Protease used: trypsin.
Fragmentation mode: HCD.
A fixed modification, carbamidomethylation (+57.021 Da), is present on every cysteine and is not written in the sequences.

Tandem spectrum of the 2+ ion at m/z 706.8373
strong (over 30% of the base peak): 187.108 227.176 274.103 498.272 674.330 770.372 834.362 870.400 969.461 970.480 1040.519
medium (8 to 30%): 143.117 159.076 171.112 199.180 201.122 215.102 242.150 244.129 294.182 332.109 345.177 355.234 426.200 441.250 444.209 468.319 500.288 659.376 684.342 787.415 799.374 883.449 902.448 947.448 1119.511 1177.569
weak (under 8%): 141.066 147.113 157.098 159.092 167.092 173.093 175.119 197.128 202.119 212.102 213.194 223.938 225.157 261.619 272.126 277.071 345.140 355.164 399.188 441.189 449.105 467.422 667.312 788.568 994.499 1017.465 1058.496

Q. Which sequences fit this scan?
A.
  TGDVAVADADGFFK (near certain)

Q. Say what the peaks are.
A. b2-H2O 141.066 | y1 147.113 | b2 159.076 | internal AVA 242.150 | internal GDV 272.126 | b3 274.103 | y2 294.182 | b4-H2O 355.164 | b5-H2O 426.200 | y3 441.250 | b5 444.209 | y4 498.272 | y6-NH3 667.312 | y6 684.342 | y8 870.400 | y9 969.461

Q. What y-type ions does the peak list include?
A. y1, y2, y3, y4, y6, y8 and y9.

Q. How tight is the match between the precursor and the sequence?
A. Computed m/z 706.8383, giving -1.4 ppm error.